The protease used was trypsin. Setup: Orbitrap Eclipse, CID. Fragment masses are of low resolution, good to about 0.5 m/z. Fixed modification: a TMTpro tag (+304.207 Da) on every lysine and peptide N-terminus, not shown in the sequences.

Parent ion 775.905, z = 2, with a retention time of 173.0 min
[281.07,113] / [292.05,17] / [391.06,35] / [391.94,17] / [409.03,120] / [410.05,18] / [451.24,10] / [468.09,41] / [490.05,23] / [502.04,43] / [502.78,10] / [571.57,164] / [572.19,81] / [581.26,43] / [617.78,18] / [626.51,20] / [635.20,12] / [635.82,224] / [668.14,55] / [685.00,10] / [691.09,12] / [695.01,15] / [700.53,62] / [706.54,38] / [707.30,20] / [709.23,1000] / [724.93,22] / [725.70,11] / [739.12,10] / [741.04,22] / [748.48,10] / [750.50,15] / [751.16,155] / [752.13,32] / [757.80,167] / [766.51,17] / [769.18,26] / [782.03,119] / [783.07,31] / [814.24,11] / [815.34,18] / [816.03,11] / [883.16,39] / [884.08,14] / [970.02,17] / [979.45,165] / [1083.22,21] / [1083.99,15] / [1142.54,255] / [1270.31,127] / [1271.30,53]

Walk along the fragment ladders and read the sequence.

Precursor m/z 775.905 at 2+ works out to 1549.795 Da neutral mass.

The y-ion series, read from the C-terminus, with a start of 19.018 (water plus a proton):
y2 281.07: +262.05 = tentatively D + F, or D + M(+15.99), or M + M, or V + Y, order unknown
y3 409.03: +127.96 = Q
y4 572.19: +163.16 = Y
y6 782.03: +209.84 = tentatively L/I + P, order unknown
y7 883.16: +101.13 = T
y9 1083.22: +200.06 = tentatively A + E, or C + P, or L/I + S, or T + V, order unknown
From the end of the y ladder to the whole peptide (MH+): 467.58 = Y with the terminal +304.21

The b-ion series, read from the N-terminus, with a start of 1.007 (one proton):
b1 468.09: +467.08 = Y with the terminal +304.21
b2 581.26: +113.17 = L/I
b4 769.18: +187.92 = tentatively G + M, or S + T, order unknown
b6 979.45: +210.27 = tentatively L/I + P, order unknown
b7 1142.54: +163.09 = Y
b8 1270.31: +127.77 = Q
MH+ less water exceeds the last b ion by 262.48, corresponding to tentatively D + F, or D + M(+15.99), or M + M, or V + Y, order unknown

From b 581.26, y 883.16 and the neutral mass: 87.39 = S

From these steps alone: YLST[210.27 Da]YQ[262.05 Da]. Mass does not tell L from I, so L stands for either.

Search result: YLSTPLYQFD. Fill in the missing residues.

- PL: calculated 210.137, observed 210.27
- FD: calculated 262.095, observed 262.05
Its calculated mass is 1549.799 Da, and the precursor gives 1549.795.

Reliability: high
Ion assignments: y2 281.07, y3-H2O 391.06, y3 409.03, y3 M+1 410.05, b1 468.09, y4 572.19, b2 581.26, b4-H2O 751.16, b4-H2O M+1 752.13, b4 769.18, y6 782.03, y6 M+1 783.07, y7 883.16, y7 M+1 884.08, b6 979.45, y9 1083.22, b7 1142.54, b8 1270.31, b8 M+1 1271.30